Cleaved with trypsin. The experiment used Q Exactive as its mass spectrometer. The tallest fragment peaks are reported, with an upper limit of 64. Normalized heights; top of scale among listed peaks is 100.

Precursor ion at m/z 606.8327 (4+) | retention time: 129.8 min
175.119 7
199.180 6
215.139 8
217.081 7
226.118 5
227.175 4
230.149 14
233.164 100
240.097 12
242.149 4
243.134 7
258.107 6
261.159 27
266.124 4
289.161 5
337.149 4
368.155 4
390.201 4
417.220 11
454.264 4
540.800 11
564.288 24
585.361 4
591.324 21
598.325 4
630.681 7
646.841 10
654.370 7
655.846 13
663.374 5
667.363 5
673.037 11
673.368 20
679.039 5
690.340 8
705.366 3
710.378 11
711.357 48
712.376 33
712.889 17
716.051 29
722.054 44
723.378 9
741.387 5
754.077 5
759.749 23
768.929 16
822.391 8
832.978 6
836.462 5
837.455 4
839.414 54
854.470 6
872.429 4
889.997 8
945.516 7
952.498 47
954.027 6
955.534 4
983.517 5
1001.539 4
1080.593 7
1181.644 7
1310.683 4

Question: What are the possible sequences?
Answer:
* FLEQQNKLLETKLQFFQNR [99%]

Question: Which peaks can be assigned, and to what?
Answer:
175.119,y1
289.161,y2
417.220,y3
564.288,y4
711.357,y5
839.414,y6
952.498,y7
1080.593,y8
540.800,y8 2+
1181.644,y9
591.324,y9 2+
1310.683,y10
655.846,y10 2+
768.929,y12 2+
832.978,y13 2+
889.997,y14 2+
954.027,y15 2+
679.039,y16 3+
722.054,y17 3+
759.749,y18 3+
261.159,b2
390.201,b3
1001.539,b8
822.391,y6-NH3
646.841,y10-H2O 2+
945.516,y15-NH3 2+
233.164,a2
199.180,int(LL-CO)
215.139,int(LE-CO)
227.175,int(LL)
230.149,int(TK)
240.097,int(EQ-H2O)
242.149,int(LQ)
243.134,int(LE)
258.107,int(EQ)